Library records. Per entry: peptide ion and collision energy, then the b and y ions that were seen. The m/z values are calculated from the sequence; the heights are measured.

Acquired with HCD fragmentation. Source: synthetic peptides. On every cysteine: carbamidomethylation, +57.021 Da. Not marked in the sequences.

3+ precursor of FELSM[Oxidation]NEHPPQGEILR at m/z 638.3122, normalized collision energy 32
175.119=80 y1
277.118=754 b2
288.203=15 y2
390.202=51 b3
401.287=37 y3
406.735=55 y7^2
455.261=363 y8^2
477.234=11 b4
523.791=105 y9^2
587.351=57 y5
588.312=30 y10^2
645.333=163 y11^2
715.410=24 y6
718.851=160 y12^2
762.367=566 y13^2
812.462=163 y7
818.909=649 y14^2
883.431=118 y15^2
909.515=999 y8
1004.414=11 b8
1046.574=90 y9
1175.617=19 y10
1289.660=17 y11

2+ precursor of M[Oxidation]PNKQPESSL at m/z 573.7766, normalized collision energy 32
132.102=502 y1
219.134=999 y2
245.095=170 b2
306.166=228 y3
308.150=22 b5^2
356.676=80 b6^2
359.138=93 b3
421.197=174 b7^2
435.209=65 y4
464.713=176 b8^2
487.233=177 b4
500.259=199 y9^2
508.229=145 b9^2
532.261=724 y5
615.292=602 b5
660.320=65 y6
712.345=32 b6
788.415=155 y7
841.387=237 b7
902.458=163 y8
928.419=105 b8
999.511=203 y9
1015.451=41 b9

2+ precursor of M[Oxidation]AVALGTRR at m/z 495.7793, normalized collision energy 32
175.119=999 y1
219.080=630 b2
301.690=76 y5^2
318.148=751 b3
337.209=271 y6^2
386.743=504 y7^2
389.185=547 b4
422.262=275 y8^2
432.268=66 y3
489.289=392 y4
502.269=129 b5
602.373=296 y5
660.339=57 b7
673.410=597 y6
772.479=226 y7
816.440=139 b8
843.516=67 y8

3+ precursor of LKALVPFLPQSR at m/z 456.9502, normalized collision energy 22
175.119=4 y1
242.186=8 b2
244.135=407 y4^2
262.151=14 y2
263.192=2 b5^2
300.677=56 y5^2
311.718=84 b6^2
313.223=3 b3
385.252=54 b7^2
390.210=30 y3
422.737=147 y7^2
426.307=8 b4
441.794=56 b8^2
472.272=9 y8^2
487.262=999 y4
525.376=88 b5
600.346=93 y5
622.429=31 b6
747.415=32 y6
769.497=395 b7
844.468=21 y7
882.581=95 b8

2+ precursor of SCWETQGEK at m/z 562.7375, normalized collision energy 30
147.113=45 y1
248.070=435 b2
276.155=5 y2
333.177=110 y3
434.149=24 b3
439.206=13 y7^2
461.235=48 y4
519.221=95 y8^2
562.283=327 y5
664.240=6 b5
691.326=326 y6
877.405=999 y7
1037.436=6 y8

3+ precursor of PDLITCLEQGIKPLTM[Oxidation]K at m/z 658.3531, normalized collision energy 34
147.113=69 y1
213.087=999 b2
294.148=99 y2
303.170=6 y5^2
326.171=809 b3
367.217=11 y6^2
395.196=87 y3
423.760=4 y7^2
439.255=97 b4
452.270=9 y8^2
508.280=35 y4
516.299=26 y9^2
540.303=39 b5
580.821=29 y10^2
605.333=357 y5
637.363=76 y11^2
700.333=58 b6
717.378=92 y12^2
733.428=128 y6
767.902=249 y13^2
813.417=24 b7
824.444=77 y14^2
846.512=23 y7
880.986=36 y15^2
903.533=111 y8
938.500=37 y16^2
942.460=11 b8
1031.592=42 y9
1070.519=6 b9
1127.540=13 b10
1160.634=62 y10
1240.624=6 b11
1273.718=32 y11
1433.749=14 y12
1534.797=16 y13

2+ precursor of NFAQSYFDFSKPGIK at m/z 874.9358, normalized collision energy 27
147.113=90 y1
260.197=16 y2
262.119=999 b2
317.218=46 y3
333.156=732 b3
414.271=985 y4
461.214=196 b4
542.366=166 y5
548.246=174 b5
601.316=21 y10^2
629.398=202 y6
644.832=67 y11^2
708.862=171 y12^2
711.310=72 b6
744.380=556 y13^2
776.466=301 y7
817.914=139 y14^2
891.493=328 y8
973.405=48 b8
1038.562=580 y9
1120.473=34 b9
1201.625=369 y10
1207.505=33 b10
1288.657=779 y11
1335.600=40 b11
1416.716=304 y12
1487.753=232 y13
1602.759=31 b14

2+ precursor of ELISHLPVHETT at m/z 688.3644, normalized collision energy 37
120.066=178 y1
221.113=107 y2
243.134=999 b2
356.218=83 b3
398.714=19 y7^2
443.250=59 b4
487.215=680 y4
510.759=63 y9^2
513.790=200 b9^2
580.309=474 b5
586.283=67 y5
628.835=19 b11^2
683.336=731 y6
693.393=855 b6
790.446=118 b7
796.420=271 y7
889.514=537 b8
933.479=79 y8
1020.511=161 y9
1026.573=31 b9
1133.595=41 y10

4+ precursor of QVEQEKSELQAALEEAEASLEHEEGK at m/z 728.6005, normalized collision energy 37
147.113=310 y1
204.134=541 y2
228.134=305 b2
300.143=68 y5^2
333.177=198 y3
357.177=233 b3
421.206=100 y7^2
462.219=559 y4
464.722=187 y8^2
500.241=241 y9^2
536.269=72 b9^2
599.278=995 y5
600.281=550 y11^2
614.290=145 y17^3
635.817=71 b11^2
664.802=155 y12^2
671.336=84 b12^2
728.321=476 y6
729.323=226 y13^2
742.373=88 b6
785.865=126 y14^2
821.384=65 y15^2
841.405=403 y7
852.408=94 y23^3
856.902=83 y16^2
856.921=83 b15^2
922.430=92 b25^3
928.437=999 y8
928.445=999 y25^3
999.474=926 y9
1071.532=106 b9
1128.517=471 y10
1199.554=509 y11
1328.596=314 y12
1457.639=211 y13

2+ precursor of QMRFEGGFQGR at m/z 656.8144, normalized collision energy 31
175.119=485 y1
232.140=146 y2
416.207=205 b3
527.265=67 y9^2
563.276=61 b4
564.289=186 y5
592.785=184 y10^2
621.310=999 y6
692.318=388 b5
750.353=511 y7
806.361=232 b7
897.421=697 y8
953.430=418 b8
1053.522=70 y9
1081.488=182 b9
1138.510=225 b10